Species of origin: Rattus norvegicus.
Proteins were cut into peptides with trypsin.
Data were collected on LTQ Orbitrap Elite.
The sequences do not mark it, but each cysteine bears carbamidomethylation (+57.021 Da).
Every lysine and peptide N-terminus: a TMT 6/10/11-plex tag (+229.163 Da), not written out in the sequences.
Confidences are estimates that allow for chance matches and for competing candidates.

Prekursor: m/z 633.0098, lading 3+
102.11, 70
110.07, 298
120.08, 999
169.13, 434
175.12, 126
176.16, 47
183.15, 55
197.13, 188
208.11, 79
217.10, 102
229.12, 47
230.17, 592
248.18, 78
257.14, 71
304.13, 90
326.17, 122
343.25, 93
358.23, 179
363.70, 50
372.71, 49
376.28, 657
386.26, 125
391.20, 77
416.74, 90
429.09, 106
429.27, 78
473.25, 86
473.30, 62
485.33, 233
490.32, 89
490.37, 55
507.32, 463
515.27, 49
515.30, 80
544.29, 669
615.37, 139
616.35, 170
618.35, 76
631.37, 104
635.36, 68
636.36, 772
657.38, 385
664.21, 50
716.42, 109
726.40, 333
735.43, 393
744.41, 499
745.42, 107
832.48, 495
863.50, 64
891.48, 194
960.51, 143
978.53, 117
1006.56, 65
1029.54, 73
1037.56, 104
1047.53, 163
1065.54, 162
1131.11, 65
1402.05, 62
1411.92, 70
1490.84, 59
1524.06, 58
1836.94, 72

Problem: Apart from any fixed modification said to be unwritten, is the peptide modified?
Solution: None to report.

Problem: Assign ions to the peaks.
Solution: y1 +K 376.28, y2 +M 507.32, y3 +E 636.36, y4 +V 735.43, y5 +P 832.48, y5 2+ 416.74, y7 +SS 1006.56, b1 +Q 358.23, b2 +A 429.27, b3 +D 544.29, b4 +L 657.38, b5 +S 744.41, b6 +F 891.48, b8 +SS 1065.54, y3-H2O 618.35, b5-H2O 726.40, b8-H2O 1047.53, internal-PV-CO 169.13, internal-PV 197.13, internal-DL 229.12, internal-PVE 326.17, F immonium 120.08, intact tag 230.17

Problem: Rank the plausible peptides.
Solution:
1) QADLSFSSPVEMK	very strong